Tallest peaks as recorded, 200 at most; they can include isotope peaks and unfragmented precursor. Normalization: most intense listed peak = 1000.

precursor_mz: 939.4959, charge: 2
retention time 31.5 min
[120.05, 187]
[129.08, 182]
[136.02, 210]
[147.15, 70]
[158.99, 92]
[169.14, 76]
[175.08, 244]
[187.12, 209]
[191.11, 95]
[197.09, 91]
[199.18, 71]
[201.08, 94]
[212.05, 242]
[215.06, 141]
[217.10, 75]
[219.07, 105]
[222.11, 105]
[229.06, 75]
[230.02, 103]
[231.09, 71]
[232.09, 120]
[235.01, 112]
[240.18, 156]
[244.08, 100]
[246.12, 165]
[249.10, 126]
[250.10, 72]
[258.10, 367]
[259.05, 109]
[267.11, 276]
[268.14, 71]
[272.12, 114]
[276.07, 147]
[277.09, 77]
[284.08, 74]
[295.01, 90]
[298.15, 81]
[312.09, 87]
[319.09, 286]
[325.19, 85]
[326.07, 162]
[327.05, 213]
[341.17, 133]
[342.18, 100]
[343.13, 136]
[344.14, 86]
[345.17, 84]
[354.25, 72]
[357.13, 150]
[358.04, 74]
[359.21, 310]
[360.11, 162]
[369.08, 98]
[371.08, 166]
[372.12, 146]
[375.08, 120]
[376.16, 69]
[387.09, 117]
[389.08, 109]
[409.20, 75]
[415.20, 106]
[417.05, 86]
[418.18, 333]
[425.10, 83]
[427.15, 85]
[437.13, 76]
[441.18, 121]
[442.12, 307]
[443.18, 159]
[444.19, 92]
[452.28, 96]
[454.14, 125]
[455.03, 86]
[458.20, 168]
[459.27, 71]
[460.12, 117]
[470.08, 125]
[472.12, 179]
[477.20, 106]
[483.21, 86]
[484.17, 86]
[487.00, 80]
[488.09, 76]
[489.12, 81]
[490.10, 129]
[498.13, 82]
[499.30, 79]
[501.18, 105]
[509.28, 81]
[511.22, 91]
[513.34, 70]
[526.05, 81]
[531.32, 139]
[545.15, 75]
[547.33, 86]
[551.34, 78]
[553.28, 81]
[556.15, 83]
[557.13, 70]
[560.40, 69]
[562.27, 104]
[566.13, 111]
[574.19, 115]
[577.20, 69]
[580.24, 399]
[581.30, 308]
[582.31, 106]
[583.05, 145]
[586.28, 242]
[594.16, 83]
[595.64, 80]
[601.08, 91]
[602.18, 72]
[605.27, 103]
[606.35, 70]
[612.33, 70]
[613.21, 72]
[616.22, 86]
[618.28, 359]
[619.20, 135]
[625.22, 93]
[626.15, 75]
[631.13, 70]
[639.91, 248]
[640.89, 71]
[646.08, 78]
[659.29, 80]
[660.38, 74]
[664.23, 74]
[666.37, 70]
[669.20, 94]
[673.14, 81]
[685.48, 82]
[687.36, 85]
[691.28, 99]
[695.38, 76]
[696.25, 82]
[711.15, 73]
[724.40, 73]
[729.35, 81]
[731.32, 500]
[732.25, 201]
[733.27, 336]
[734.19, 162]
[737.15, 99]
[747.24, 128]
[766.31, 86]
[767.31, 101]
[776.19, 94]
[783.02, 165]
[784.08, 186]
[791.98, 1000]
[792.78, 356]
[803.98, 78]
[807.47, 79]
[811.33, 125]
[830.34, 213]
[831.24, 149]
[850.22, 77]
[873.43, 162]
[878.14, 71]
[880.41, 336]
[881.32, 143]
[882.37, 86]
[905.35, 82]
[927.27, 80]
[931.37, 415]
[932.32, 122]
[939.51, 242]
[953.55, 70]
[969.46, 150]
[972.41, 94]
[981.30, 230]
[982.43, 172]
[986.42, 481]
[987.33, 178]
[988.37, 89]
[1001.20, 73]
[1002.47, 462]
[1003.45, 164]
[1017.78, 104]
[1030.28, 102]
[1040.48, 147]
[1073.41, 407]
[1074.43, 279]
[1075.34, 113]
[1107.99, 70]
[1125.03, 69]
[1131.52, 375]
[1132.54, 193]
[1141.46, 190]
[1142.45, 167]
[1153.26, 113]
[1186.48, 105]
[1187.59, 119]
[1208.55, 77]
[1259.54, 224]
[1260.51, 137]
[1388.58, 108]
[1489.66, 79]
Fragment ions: 232.09 [y2 +GR], 319.09 [y3 +S], 418.18 [y4 +V], 531.32 [y5 +I], 618.28 [y6 +S], 731.32 [y7 +L], 830.34 [y8 +V], 931.37 [y9 +T], 1002.47 [y10 +A], 1131.52 [y11 +E], 1259.54 [y12 +Q], 1388.58 [y13 +E], 1489.66 [y14 +T], 276.07 [b3 +SST], 389.08 [b4 +L], 490.10 [b5 +T], 619.20 [b6 +E], 747.24 [b7 +Q], 215.06 [y2-NH3], 513.34 [y5-H2O], 258.10 [b3-H2O], 371.08 [b4-H2O], 472.12 [b5-H2O], 729.35 [b7-H2O], 175.08 [y1 or b2], 732.25 [y7 isotope], 932.32 [y9 isotope], 1003.45 [y10 isotope], 1132.54 [y11 isotope]
Interpretation: SSTLTEQEATVLSIVSGR
Confidence: 99%
Mods: none
Theoretical neutral mass: 1876.9742 Da
Intensity explained: 22%
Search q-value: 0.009
Measured neutral mass: 1876.977 Da
Order not fixed by the main ion series: S1-T3, G17-R18

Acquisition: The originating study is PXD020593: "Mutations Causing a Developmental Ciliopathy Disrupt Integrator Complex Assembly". Organisms in this study: Drosophila melanogaster and Homo sapiens. Sample details: strain: S2. Proteins were subjected to digestion with trypsin. The measurements were made on Orbitrap Fusion. Fragment tolerance: 0.5 m/z.